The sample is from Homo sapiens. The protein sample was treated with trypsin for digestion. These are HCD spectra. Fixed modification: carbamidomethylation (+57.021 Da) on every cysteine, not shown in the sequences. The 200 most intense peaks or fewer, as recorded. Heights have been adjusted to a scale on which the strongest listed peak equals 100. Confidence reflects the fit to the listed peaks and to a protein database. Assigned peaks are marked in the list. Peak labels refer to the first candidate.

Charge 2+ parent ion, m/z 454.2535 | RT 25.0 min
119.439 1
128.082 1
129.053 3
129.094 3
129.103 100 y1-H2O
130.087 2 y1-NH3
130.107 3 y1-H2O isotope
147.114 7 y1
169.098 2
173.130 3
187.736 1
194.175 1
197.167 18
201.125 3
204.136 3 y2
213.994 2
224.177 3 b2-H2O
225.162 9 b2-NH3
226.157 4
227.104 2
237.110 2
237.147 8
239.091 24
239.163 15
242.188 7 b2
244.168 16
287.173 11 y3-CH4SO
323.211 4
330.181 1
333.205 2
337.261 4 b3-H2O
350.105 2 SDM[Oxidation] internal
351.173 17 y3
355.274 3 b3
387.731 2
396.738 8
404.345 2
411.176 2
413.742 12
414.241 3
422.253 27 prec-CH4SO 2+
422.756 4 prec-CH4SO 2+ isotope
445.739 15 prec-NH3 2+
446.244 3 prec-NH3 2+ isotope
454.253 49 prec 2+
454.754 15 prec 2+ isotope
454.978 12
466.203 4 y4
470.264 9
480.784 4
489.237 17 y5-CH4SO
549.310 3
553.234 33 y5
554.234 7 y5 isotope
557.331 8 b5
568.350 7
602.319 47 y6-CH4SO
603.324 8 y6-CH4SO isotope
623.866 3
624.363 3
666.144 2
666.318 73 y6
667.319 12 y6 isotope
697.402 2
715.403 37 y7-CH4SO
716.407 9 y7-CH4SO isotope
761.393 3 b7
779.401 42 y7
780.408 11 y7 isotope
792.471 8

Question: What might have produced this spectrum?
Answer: KLISDM[Oxidation]GK (0.99)

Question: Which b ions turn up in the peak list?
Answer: b2, b3, b5 and b7.

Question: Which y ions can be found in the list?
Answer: y1, y2, y3, y4, y5, y6 and y7.

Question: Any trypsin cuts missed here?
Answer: The count is 1, after K1.